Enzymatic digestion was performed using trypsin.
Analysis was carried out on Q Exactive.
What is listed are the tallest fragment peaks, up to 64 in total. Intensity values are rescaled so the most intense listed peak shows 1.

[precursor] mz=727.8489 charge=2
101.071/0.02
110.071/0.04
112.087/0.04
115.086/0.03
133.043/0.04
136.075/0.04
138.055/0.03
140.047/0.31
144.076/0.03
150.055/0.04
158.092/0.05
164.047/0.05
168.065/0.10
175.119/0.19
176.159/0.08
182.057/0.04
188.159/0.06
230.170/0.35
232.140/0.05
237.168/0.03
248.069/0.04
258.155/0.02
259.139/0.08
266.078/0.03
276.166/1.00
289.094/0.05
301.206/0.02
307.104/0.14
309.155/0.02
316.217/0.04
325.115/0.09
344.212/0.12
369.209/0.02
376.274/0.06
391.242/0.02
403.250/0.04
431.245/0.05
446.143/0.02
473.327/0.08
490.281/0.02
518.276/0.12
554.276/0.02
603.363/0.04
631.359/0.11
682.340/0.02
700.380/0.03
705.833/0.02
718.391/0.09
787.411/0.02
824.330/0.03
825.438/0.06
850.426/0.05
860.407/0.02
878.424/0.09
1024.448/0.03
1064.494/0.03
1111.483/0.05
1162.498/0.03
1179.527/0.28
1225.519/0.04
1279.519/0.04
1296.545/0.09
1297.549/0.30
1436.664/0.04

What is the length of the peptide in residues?
Residues: 10.

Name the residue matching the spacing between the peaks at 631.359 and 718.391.
Observed difference: 87.032. Matching residue: serine (S). Residue mass: 87.032.

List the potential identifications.
[+229.1629]-NSSISC[+57.0215]WDTR 99%

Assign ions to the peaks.
112.087 imm. R-NH3
133.043 imm. C(cam)
158.092 y1-NH3
175.119 y1
230.170 tag ion
248.069 int(SC[+57.0215])
258.155 y2-H2O
259.139 y2-NH3
276.166 y2
316.217 a1
344.212 b1
403.250 a2
431.245 b2
490.281 a3
518.276 b3
603.363 a4
631.359 b4
700.380 b5-H2O
718.391 b5
824.330 y6
850.426 a6
860.407 b6-H2O
878.424 b6
1024.448 y8
1064.494 b7
1111.483 y9
1162.498 b8-NH3
1179.527 b8

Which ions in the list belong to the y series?
y1, y2, y6, y8 and y9.

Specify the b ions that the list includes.
b1, b2, b3, b4, b5, b6, b7 and b8.

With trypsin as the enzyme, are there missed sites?
None were missed.

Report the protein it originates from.
Cleavage stimulation factor 50 kDa subunit (NEMVEDRAFT_v1g174858, A7SVS3), residues 367 to 376.